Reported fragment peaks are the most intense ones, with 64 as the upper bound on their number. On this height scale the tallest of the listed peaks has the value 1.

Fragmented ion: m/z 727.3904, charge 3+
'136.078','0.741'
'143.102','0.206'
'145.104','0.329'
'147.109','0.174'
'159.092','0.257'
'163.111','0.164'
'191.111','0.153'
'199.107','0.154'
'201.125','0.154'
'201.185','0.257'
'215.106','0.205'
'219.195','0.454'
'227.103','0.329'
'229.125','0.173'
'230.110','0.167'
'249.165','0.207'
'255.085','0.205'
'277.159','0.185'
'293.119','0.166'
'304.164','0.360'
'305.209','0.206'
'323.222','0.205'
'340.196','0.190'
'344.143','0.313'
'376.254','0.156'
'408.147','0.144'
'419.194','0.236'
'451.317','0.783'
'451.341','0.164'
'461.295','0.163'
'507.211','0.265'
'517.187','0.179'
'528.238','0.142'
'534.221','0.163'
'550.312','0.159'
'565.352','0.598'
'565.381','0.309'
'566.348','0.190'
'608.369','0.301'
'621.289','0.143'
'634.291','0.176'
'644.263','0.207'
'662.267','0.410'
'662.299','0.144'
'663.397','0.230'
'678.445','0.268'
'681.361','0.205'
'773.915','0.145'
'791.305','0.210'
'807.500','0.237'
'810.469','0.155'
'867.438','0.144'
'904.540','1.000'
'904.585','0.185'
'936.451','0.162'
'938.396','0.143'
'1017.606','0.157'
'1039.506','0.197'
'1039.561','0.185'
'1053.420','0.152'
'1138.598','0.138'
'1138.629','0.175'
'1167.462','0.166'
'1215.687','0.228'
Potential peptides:
* VDEYITQSLNLPEINK(itraq8) (0.99)
Modified residues: an iTRAQ 8-plex tag on K16; Elemental formula: C90[13C]7H158N23[15N]O32; Theoretical neutral mass: 2179.1679 Da; Precursor mass error: -8.5 ppm; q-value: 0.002; Source protein: S-(hydroxymethyl)glutathione dehydrogenase (Ahy_B02g058895, A0A445AFM7); Taxon: Arachis hypogaea
Peak identities: 451.317 (y1), 565.352 (y2), 678.445 (y3), 807.500 (y4), 904.540 (y5), 1017.606 (y6), 566.348 (y7 2+), 215.106 (b2), 344.143 (b3), 507.211 (b4), 136.078 (imm(Y))

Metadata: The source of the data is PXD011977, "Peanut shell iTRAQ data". Species: Arachis hypogaea. Sample conditions: run type: fraction series; material: shell; extract: high-pH reversed-phase peptide fraction; itraq channels: mixed treatment conditions. Digestion enzyme: trypsin. The peptides were measured on TripleTOF 5600.